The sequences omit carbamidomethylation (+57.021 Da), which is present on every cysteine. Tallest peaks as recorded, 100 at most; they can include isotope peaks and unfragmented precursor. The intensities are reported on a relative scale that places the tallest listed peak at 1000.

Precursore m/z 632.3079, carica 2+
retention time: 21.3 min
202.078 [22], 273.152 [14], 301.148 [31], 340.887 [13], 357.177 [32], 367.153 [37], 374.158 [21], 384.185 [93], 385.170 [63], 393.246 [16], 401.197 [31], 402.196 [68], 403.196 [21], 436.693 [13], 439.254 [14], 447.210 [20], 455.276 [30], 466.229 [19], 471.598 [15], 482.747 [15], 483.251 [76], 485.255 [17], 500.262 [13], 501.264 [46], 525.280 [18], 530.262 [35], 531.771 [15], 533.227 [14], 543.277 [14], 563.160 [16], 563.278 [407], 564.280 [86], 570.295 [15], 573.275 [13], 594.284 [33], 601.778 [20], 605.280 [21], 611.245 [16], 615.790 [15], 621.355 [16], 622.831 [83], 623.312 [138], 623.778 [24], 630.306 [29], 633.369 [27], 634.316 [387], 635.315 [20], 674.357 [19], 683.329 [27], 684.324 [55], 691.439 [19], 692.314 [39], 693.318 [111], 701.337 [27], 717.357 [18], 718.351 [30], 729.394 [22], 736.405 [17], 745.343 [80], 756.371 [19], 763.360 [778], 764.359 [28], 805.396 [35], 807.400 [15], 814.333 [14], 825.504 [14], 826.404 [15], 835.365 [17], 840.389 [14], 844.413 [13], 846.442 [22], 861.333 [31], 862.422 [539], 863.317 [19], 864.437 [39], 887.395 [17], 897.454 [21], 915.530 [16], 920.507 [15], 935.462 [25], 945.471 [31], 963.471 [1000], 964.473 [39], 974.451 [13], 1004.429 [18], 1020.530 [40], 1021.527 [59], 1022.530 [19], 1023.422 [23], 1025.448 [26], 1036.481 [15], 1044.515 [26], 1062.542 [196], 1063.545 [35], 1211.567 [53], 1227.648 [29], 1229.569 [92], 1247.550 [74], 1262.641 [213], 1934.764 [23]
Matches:
1. SNVTVEAPGFDK, probability 99%
Molecular formula: C55H86N14O20
Error: -10.3 ppm
Source protein: AMP-dependent synthetase/ligase domain-containing protein (PDIGIT_LOCUS10253, A0A9W4XQP1)
Location: 18-29
Precursor neutral mass: 1262.601 Da
Stretches of unproven order: S1-N2, G9-K12
Peaks accounted for:
  202.078 b2
  273.152 a3
  301.148 b3
  384.185 b4-18
  385.170 b4-17
  402.196 b4
  403.196 b4 isotope
  466.229 y4
  483.251 b5-18
  501.264 b5
  531.771 y10^2
  563.278 y5
  564.280 y5 isotope
  623.312 parent-18^2
  630.306 b6
  634.316 y6
  635.315 y6 isotope
  683.329 b7-18
  684.324 b7-17
  701.337 b7
  745.343 y7-18
  763.360 y7
  764.359 y7 isotope
  844.413 y8-18
  862.422 y8
  945.471 y9-18
  963.471 y9
  964.473 y9 isotope
  1062.542 y10
  1063.545 y10 isotope

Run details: Sample source (organism): Periconia digitata. Sample details: strain: Y3 (CNCM I-4278); material: mycelium. The protein sample was treated with trypsin for digestion. Acquisition instrument: timsTOF Pro.